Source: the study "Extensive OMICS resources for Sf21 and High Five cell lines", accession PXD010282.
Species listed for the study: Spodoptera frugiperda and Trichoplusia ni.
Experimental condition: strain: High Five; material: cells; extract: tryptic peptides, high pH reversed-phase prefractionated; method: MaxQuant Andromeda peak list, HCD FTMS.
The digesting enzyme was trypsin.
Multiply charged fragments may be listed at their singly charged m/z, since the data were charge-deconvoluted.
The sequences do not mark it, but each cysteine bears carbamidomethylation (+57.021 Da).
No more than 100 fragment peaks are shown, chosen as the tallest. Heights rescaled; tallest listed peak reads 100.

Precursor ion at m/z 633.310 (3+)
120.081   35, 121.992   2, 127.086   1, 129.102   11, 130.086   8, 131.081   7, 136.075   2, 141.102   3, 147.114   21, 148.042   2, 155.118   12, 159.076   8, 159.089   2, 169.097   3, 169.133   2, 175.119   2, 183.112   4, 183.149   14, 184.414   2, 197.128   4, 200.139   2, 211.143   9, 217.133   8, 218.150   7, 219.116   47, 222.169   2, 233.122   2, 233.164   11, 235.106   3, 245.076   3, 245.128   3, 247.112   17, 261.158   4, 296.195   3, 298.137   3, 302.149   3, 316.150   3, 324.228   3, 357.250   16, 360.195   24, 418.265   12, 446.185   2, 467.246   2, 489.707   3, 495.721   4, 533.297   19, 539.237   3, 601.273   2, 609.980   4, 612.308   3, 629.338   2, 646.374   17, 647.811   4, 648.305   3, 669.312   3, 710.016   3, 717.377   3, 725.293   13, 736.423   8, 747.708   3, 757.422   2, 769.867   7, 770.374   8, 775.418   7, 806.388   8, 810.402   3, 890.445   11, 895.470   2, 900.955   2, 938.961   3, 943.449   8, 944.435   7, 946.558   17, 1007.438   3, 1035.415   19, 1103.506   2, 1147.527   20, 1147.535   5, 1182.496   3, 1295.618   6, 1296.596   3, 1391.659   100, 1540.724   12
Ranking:
- M[+15.9949]VLFPFGFHCTGMPIK (prob. 99%)
Mods: oxidation on M1 | Chemical formula: C89H132N20O20S3 | Theoretical neutral mass: 1896.9089 Da | Matched intensity: 57% | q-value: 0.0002 | Taxon: Trichoplusia ni
Fragment matches:
mz,ion
120.08,Imm-F
129.10,y1-H2O
130.09,y1-NH3
131.08,TG-CO internal
147.11,y1
159.08,TG internal
183.11,b2-CH4SO
183.15,PI-CO internal
211.14,PI internal
217.13,FP-CO internal
219.12,a2
233.16,LF-CO internal
245.13,FP internal
247.11,b2
261.16,LF internal
296.20,b3-CH4SO
302.15,PFG internal
357.25,y3
360.20,b3
629.34,y6-NH3
647.81,y11++
769.87,y13++
770.37,y13++ iso1
806.39,y7
943.45,y8
1147.54,y10
1391.66,y12